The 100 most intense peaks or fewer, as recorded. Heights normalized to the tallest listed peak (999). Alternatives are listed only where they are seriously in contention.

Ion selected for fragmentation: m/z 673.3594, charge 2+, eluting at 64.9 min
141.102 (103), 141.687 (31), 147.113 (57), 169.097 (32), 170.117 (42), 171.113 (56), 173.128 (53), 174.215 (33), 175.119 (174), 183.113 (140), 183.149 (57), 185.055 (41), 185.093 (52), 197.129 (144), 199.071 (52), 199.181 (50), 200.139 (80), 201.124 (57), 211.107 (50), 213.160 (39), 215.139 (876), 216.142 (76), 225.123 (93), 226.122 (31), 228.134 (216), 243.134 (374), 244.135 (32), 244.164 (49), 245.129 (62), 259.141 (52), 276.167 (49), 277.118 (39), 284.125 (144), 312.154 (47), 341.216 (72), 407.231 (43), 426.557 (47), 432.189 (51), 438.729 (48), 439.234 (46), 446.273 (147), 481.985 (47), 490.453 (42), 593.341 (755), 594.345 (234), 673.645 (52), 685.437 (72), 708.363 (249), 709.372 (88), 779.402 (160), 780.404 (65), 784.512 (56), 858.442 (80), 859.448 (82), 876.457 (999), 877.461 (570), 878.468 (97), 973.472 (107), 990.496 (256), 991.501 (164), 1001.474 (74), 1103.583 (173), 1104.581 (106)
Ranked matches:
  EILNPADFGLTR [secure, 99%]
Mods: none
Precursor error: +0.4 ppm
Matched intensity: 81%
Cleavages seen: 9 of 11
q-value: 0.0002
Protein match: homocitrate synthase (MMYC01_204791, A0A175W3F7)
Taxon: Madurella mycetomatis
Termini: one end was not made by the enzyme
Residues the ladder does not order: E1-I2, G9-L10
Fragment matches: 876.457 [y8] | 215.139 [a2] | 593.341 [y5] | 877.461 [y8 isotope] | 243.134 [b2] | 990.496 [y9] | 708.363 [y6] | 594.345 [y5 isotope] | 228.134 [LN internal] | 175.119 [y1] | 1103.583 [y10] | 991.501 [y9 isotope] | 779.402 [y7] | 446.273 [y4] | 284.125 [PAD internal] | 973.472 [y9-NH3] | 1104.581 [y10 isotope] | 141.102 [PA-CO internal] | 878.468 [y8 2nd isotope] | 225.123 [b2-H2O] | 709.372 [y6 isotope] | 859.448 [y8-H2O isotope] | 858.442 [y8-H2O] | 200.139 [LN-CO internal] | 216.142 [a2 isotope] | 341.216 [ILN internal] | 780.404 [y7 isotope] | 171.113 [GL internal] | 259.141 [y2-NH3] | 276.167 [y2] | 438.729 [y8++] | 439.234 [y8++ isotope] | 169.097 [PA internal] | 244.135 [b2 isotope]

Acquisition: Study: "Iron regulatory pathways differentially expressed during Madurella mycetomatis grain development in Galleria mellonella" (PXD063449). The sample was taken from Madurella mycetomatis. Conditions of this sample: strain: MM55; material: mycelia; treatment: iron limitation; time: 7 days; medium: iron-deplete yeast nitrogen base with glucose and glutamine, pH 6.5; extract: SDS lysate, FASP tryptic digest. The peptides result from digestion with trypsin. MS2 spectra: HCD, acquired on Q Exactive.